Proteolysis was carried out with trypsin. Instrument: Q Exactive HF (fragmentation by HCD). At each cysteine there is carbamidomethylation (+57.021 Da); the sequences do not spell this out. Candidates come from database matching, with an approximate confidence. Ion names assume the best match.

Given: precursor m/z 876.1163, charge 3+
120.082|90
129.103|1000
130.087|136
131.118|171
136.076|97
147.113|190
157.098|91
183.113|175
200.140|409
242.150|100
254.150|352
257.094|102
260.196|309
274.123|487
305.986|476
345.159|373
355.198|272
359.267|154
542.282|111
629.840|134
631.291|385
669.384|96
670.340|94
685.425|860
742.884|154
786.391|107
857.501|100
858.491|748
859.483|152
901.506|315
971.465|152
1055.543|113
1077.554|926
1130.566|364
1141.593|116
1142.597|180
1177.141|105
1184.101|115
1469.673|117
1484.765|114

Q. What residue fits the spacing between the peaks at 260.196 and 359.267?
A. The spacing of 99.071 matches valine (V), whose residue mass is 99.068.

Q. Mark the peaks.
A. y1+ +K 147.113, y2+ +I 260.196, y3+ +V 359.267, y7+ 685.425, y9+ +TN[+0.9840] 901.506, y12+ +GGD 1130.566, y13++ +K 629.840, y15+ +PE 1484.765, y15++ 742.884, y16++ +S 786.391, y22++ 1077.554, y23++ +K 1141.593, b2+ +LC 274.123, b3+ +A 345.159, b6+ +KPV 669.384, b10+ 1055.543, b11+ +S 1142.597, b19++ 971.465, b24++ 1184.101, y1-H2O+ 129.103, y1-NH3+ 130.087, AK internal 200.140, PEK internal 355.198

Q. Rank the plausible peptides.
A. LCAKPVSEGISPEKGGDTN[+0.9840]GPTAVIK
Est. probability: 0.98

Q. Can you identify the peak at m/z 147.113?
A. The ion y1+ accounts for m/z 147.113: the last residue (K), charge 1+.